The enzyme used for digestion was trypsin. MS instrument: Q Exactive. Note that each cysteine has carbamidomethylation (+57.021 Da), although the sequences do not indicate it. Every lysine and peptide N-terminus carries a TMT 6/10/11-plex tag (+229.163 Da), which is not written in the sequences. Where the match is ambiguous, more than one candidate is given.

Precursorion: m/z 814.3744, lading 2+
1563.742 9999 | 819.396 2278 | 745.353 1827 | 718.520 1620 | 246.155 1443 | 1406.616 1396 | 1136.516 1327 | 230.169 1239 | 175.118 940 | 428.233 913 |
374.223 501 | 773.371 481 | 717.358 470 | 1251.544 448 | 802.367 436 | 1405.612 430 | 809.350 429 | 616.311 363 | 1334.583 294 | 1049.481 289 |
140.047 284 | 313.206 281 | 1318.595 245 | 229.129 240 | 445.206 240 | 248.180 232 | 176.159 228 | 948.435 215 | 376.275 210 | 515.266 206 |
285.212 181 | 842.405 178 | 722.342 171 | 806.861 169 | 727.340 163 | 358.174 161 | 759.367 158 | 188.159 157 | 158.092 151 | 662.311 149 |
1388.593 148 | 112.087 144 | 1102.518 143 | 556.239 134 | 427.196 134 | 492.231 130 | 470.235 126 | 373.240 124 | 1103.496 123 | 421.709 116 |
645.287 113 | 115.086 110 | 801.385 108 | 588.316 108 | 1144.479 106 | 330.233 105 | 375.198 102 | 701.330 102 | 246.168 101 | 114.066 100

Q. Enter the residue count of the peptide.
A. The peptide has 12 residues.

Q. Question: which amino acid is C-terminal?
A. R (arginine).

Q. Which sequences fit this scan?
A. M[Oxidation]DSTEPPYSEAR 99%

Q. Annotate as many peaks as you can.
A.
m/z 819.396: y7
m/z 745.353: b5-CH4SO
m/z 246.155: y2
m/z 1136.516: y10
m/z 230.169: whole tag
m/z 175.118: y1
m/z 428.233: b2-CH4SO
m/z 1251.544: y11
m/z 802.367: y7-NH3
m/z 809.350: b5
m/z 616.311: b4-CH4SO
m/z 1049.481: y9
m/z 1318.595: b10-CH4SO
m/z 229.129: y2-NH3
m/z 445.206: y4-NH3
m/z 948.435: y8
m/z 515.266: b3-CH4SO
m/z 842.405: b6-CH4SO
m/z 722.342: y6
m/z 358.174: y3-NH3
m/z 158.092: y1-NH3
m/z 112.087: R-NH3 immonium
m/z 1102.518: b8-CH4SO
m/z 492.231: b2
m/z 645.287: int(PPYSEA)
m/z 801.385: y7-H2O
m/z 375.198: y3

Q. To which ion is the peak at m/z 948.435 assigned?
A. The ion at m/z 948.435 is y8, corresponding to the last 8 residues (EPPYSEAR), charge 1+.

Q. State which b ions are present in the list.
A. b2 and b5.